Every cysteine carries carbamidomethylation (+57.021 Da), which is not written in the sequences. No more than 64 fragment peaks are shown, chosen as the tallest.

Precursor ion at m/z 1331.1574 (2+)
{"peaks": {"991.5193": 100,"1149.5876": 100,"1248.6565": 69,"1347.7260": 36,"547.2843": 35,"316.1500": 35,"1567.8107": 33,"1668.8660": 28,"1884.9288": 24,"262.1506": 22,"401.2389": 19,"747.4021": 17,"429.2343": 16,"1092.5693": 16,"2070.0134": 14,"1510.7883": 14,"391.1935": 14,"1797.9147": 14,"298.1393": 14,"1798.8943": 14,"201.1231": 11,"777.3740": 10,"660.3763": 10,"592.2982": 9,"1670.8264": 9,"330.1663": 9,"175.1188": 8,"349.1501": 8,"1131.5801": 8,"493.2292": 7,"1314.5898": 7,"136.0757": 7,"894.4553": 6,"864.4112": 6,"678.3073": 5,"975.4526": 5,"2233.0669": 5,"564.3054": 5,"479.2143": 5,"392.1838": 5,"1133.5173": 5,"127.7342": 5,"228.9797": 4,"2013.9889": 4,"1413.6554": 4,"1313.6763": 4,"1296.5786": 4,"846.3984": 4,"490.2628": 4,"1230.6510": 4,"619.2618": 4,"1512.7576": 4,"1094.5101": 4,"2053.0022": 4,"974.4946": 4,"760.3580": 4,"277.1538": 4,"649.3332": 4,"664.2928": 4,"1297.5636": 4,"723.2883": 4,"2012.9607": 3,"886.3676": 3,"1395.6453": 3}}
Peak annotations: 175.1188 y1, 262.1506 y2, 391.1935 y3, 490.2628 y4, 547.2843 y5, 747.4021 y7, 991.5193 y9, 1092.5693 y10, 1149.5876 y11, 1248.6565 y12, 1347.7260 y13, 1510.7883 y14, 1567.8107 y15, 1668.8660 y16, 1797.9147 y17, 1884.9288 y18, 2070.0134 y20, 2233.0669 y21, 201.1231 b2, 316.1500 b3, 429.2343 b4, 592.2982 b5, 777.3740 b7, 864.4112 b8, 1094.5101 b10, 1314.5898 b12, 1413.6554 b13, 974.4946 y9-NH3, 1131.5801 y11-H2O, 1230.6510 y12-H2O, 2053.0022 y20-NH3, 298.1393 b3-H2O, 760.3580 b7-NH3, 846.3984 b8-H2O, 975.4526 b9-H2O, 1133.5173 b11-H2O, 1296.5786 b12-H2O, 1297.5636 b12-NH3, 1395.6453 b13-H2O, 401.2389 a4, 564.3054 a5, 277.1538 int(IY), 330.1663 int(TDI), 349.1501 int(YGQ), 392.1838 int(DIY), 493.2292 int(TDIY), 136.0757 imm. Y
Putative peptide: VTDIYGQSETGYVVGTPFSLGVESR
Assignment confidence: secure
Calculated mass: 2660.2970 Da
Precursor error: +1.2 ppm
Intensity explained: 89%
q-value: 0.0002
Observed mass: 2660.300 Da
Residues whose order the peaks leave open: V1-T2, G6-Q7, P17-F18, S19-L20

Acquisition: Sample conditions: organism: Metallosphaera javensis and Candidatus Micrarchaeota ARM-1; material: whole cells; treatment: co-culture with symbiont ARM-1. The protein sample was treated with trypsin for digestion. Instrument used: Orbitrap Exploris 480. Fragmentation used: HCD.